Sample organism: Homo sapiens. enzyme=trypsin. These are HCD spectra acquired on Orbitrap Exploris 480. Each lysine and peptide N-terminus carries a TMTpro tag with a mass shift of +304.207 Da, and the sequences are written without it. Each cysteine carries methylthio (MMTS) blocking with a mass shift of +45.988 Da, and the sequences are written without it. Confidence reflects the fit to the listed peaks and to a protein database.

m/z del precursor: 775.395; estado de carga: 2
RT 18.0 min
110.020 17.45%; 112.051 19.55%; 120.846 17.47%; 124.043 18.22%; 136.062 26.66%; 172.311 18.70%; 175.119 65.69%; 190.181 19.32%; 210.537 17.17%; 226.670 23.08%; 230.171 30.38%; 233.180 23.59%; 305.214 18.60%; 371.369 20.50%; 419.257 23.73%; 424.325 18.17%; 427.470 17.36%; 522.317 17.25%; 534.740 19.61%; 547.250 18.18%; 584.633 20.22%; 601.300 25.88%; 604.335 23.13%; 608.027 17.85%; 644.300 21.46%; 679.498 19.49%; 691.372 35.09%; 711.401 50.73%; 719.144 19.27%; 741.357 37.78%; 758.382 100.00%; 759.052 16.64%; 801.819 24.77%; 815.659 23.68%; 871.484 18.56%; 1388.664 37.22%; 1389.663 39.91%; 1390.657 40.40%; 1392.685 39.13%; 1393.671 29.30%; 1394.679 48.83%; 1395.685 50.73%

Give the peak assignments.
175.119	y1+
305.214	tag ion
419.257	b1+
547.250	y4-NH3+
604.335	b3+
644.300	y5-NH3+
691.372	b4+
741.357	y6-NH3+
758.382	y6+

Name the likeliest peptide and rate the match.
#1 NANSTPPPYER	firm

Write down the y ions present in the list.
y1 and y6.

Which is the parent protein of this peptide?
RNA-binding protein 14 (RBM14, Q96PK6), residues 568 to 578.

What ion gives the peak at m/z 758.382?
m/z 758.382: y6+, the last 6 residues (PPPYER), charge 1+.